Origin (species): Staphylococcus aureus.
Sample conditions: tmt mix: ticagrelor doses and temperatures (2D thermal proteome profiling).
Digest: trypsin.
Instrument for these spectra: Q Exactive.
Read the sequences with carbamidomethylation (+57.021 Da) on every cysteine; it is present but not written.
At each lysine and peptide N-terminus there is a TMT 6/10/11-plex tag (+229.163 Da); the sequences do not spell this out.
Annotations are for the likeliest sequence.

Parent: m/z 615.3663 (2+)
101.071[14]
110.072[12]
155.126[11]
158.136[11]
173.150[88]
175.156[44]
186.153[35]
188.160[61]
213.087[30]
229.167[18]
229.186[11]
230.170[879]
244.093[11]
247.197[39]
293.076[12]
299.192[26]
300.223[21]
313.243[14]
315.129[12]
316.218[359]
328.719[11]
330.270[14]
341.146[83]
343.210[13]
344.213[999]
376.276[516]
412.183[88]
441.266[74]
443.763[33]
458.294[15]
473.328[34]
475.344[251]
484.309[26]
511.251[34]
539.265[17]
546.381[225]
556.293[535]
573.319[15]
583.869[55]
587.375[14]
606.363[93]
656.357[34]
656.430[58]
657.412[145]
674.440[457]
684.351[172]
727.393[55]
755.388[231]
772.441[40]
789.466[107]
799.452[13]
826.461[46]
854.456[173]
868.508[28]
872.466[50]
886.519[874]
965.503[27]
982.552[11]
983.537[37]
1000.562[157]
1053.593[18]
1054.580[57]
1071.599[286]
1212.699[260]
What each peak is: immonium Q = 101.071, int PD = 213.087, whole tag = 230.170, int DQ = 244.093, int DQA = 315.129, a1 = 316.218, int PDQ = 341.146, b1 = 344.213, y1 = 376.276, int PDQA = 412.183, b2 = 441.266, y6 2+ = 443.763, y2 = 475.344, int PDQAV = 511.251, b3-NH3 = 539.265, y3 = 546.381, b3 = 556.293, parent-H2O 2+ = 606.363, a4 = 656.357, y4-H2O = 656.430, y4-NH3 = 657.412, y4 = 674.440, b4 = 684.351, a5 = 727.393, b5 = 755.388, y5-NH3 = 772.441, y5 = 789.466, a6 = 826.461, b6 = 854.456, y6-H2O = 868.508, y6 = 886.519
Best match: NPDQAVK - firm
Monoisotopic mass: 1228.7181 Da
Precursor mass error: -0.1 ppm
Bond coverage: 6 of 6